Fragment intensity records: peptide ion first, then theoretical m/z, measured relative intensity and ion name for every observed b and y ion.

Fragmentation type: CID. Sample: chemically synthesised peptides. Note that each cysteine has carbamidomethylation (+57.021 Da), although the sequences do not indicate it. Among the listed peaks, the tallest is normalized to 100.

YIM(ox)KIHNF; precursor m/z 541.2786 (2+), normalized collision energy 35
	Ion at 918.487, int. 2 <y7>
	Ion at 805.403, int. 87 <y6>
	Ion at 802.428, int. 49 <b6>
	Ion at 665.369, int. 20 <b5>
	Ion at 658.367, int. 36 <y5>
	Ion at 552.285, int. 7 <b4>
	Ion at 530.272, int. 18 <y4>
	Ion at 459.747, int. 33 <y7(2+)>
	Ion at 458.739, int. 100 <b7(2+)>
	Ion at 424.190, int. 24 <b3>
	Ion at 417.188, int. 31 <y3>
	Ion at 403.205, int. 36 <y6(2+)>
	Ion at 401.718, int. 7 <b6(2+)>
	Ion at 280.129, int. 27 <y2>
	Ion at 277.155, int. 33 <b2>
	Ion at 276.646, int. 4 <b4(2+)>
	Ion at 166.086, int. 11 <y1>

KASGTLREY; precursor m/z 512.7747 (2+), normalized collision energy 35
	Ion at 896.447, int. 96 <y8>
	Ion at 843.468, int. 3 <b8>
	Ion at 825.410, int. 100 <y7>
	Ion at 738.378, int. 21 <y6>
	Ion at 714.426, int. 4 <b7>
	Ion at 681.357, int. 9 <y5>
	Ion at 580.309, int. 9 <y4>
	Ion at 558.325, int. 3 <b6>
	Ion at 467.225, int. 8 <y3>
	Ion at 448.727, int. 1 <y8(2+)>
	Ion at 445.241, int. 3 <b5>
	Ion at 422.238, int. 32 <b8(2+)>
	Ion at 413.209, int. 10 <y7(2+)>
	Ion at 357.716, int. 3 <b7(2+)>
	Ion at 344.193, int. 2 <b4>
	Ion at 287.171, int. 2 <b3>
	Ion at 200.139, int. 10 <b2>
	Ion at 182.081, int. 9 <y1>

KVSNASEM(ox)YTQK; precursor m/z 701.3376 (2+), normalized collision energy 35
	Ion at 1273.573, int. 41 <y11>
	Ion at 1255.562, int. 24 <b11>
	Ion at 1174.505, int. 100 <y10>
	Ion at 1127.504, int. 18 <b10>
	Ion at 1087.472, int. 18 <y9>
	Ion at 1026.456, int. 18 <b9>
	Ion at 973.430, int. 24 <y8>
	Ion at 902.392, int. 65 <y7>
	Ion at 863.393, int. 12 <b8>
	Ion at 815.360, int. 18 <y6>
	Ion at 716.357, int. 12 <b7>
	Ion at 686.318, int. 24 <y5>
	Ion at 637.290, int. 6 <y11(2+)>
	Ion at 628.285, int. 6 <b11(2+)>
	Ion at 587.315, int. 12 <b6>
	Ion at 539.282, int. 12 <y4>
	Ion at 500.283, int. 12 <b5>
	Ion at 376.219, int. 12 <y3>
	Ion at 228.171, int. 6 <b2>

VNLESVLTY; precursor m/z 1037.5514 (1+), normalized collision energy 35
	Ion at 938.483, int. 8 <y8>
	Ion at 856.477, int. 100 <b8>
	Ion at 824.440, int. 7 <y7>
	Ion at 755.430, int. 63 <b7>
	Ion at 711.356, int. 3 <y6>
	Ion at 642.346, int. 66 <b6>
	Ion at 582.313, int. 7 <y5>
	Ion at 543.277, int. 10 <b5>
	Ion at 495.281, int. 19 <y4>
	Ion at 456.245, int. 7 <b4>
	Ion at 396.213, int. 3 <y3>
	Ion at 327.203, int. 2 <b3>

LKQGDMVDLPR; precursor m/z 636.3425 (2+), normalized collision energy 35
	Ion at 1097.566, int. 4 <b10>
	Ion at 1030.499, int. 100 <y9>
	Ion at 1000.513, int. 13 <b9>
	Ion at 902.440, int. 60 <y8>
	Ion at 887.429, int. 50 <b8>
	Ion at 845.419, int. 10 <y7>
	Ion at 772.402, int. 9 <b7>
	Ion at 730.392, int. 36 <y6>
	Ion at 673.334, int. 6 <b6>
	Ion at 599.351, int. 20 <y5>
	Ion at 579.800, int. 27 <y10(2+)>
	Ion at 549.287, int. 1 <b10(2+)>
	Ion at 542.293, int. 21 <b5>
	Ion at 515.753, int. 3 <y9(2+)>
	Ion at 500.283, int. 20 <y4>
	Ion at 444.218, int. 5 <b8(2+)>
	Ion at 427.266, int. 3 <b4>
	Ion at 423.213, int. 1 <y7(2+)>
	Ion at 386.705, int. 2 <b7(2+)>
	Ion at 385.256, int. 66 <y3>
	Ion at 370.245, int. 21 <b3>
	Ion at 272.172, int. 14 <y2>
	Ion at 242.186, int. 21 <b2>

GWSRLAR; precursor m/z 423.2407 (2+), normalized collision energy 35
	Ion at 671.362, int. 100 <b6>
	Ion at 602.373, int. 37 <y5>
	Ion at 600.325, int. 13 <b5>
	Ion at 515.341, int. 8 <y4>
	Ion at 487.241, int. 18 <b4>
	Ion at 394.730, int. 12 <y6(2+)>
	Ion at 359.240, int. 32 <y3>
	Ion at 331.140, int. 15 <b3>
	Ion at 301.690, int. 10 <y5(2+)>
	Ion at 258.174, int. 5 <y4(2+)>
	Ion at 246.156, int. 15 <y2>
	Ion at 244.108, int. 72 <b2>
	Ion at 175.119, int. 62 <y1>

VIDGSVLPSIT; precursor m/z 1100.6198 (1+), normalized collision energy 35
	Ion at 981.562, int. 100 <b10>
	Ion at 888.467, int. 5 <y9>
	Ion at 868.477, int. 14 <b9>
	Ion at 781.445, int. 3 <b8>
	Ion at 684.393, int. 72 <b7>
	Ion at 629.387, int. 1 <y6>
	Ion at 571.309, int. 12 <b6>
	Ion at 530.318, int. 22 <y5>
	Ion at 472.240, int. 4 <b5>
	Ion at 417.234, int. 14 <y4>
	Ion at 385.208, int. 2 <b4>

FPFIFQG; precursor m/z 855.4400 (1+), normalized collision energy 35
	Ion at 780.408, int. 100 <b6>
	Ion at 708.372, int. 9 <y6>
	Ion at 652.349, int. 71 <b5>
	Ion at 611.319, int. 5 <y5>
	Ion at 505.281, int. 67 <b4>
	Ion at 464.250, int. 5 <y4>
	Ion at 392.197, int. 31 <b3>
	Ion at 351.166, int. 5 <y3>
	Ion at 245.128, int. 6 <b2>

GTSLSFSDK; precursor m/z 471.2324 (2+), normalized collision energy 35
	Ion at 783.388, int. 100 <y7>
	Ion at 696.356, int. 24 <y6>
	Ion at 593.293, int. 4 <b6>
	Ion at 583.272, int. 72 <y5>
	Ion at 496.240, int. 24 <y4>
	Ion at 446.225, int. 12 <b5>
	Ion at 442.722, int. 4 <y8(2+)>
	Ion at 392.198, int. 20 <y7(2+)>
	Ion at 359.193, int. 16 <b4>
	Ion at 349.172, int. 12 <y3>
	Ion at 159.076, int. 16 <b2>

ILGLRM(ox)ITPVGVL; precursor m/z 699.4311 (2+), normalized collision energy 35
	Ion at 1171.687, int. 2 <y11>
	Ion at 1167.692, int. 3 <b11>
	Ion at 1110.670, int. 9 <b10>
	Ion at 1001.581, int. 1 <y9>
	Ion at 914.549, int. 40 <b8>
	Ion at 813.502, int. 10 <b7>
	Ion at 633.884, int. 100 <b12(2+)>
	Ion at 586.347, int. 5 <y11(2+)>
	Ion at 585.361, int. 9 <y6>
	Ion at 584.350, int. 17 <b11(2+)>
	Ion at 555.839, int. 9 <b10(2+)>
	Ion at 506.305, int. 2 <b9(2+)>
	Ion at 484.313, int. 28 <y5>
	Ion at 288.192, int. 1 <y3>

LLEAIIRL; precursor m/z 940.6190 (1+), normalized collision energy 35
	Ion at 827.535, int. 100 <y7>
	Ion at 809.524, int. 26 <b7>
	Ion at 714.451, int. 3 <y6>
	Ion at 653.423, int. 5 <b6>
	Ion at 585.408, int. 39 <y5>
	Ion at 540.339, int. 13 <b5>
	Ion at 514.371, int. 1 <y4>
	Ion at 427.255, int. 10 <b4>
	Ion at 401.287, int. 2 <y3>
	Ion at 356.218, int. 2 <b3>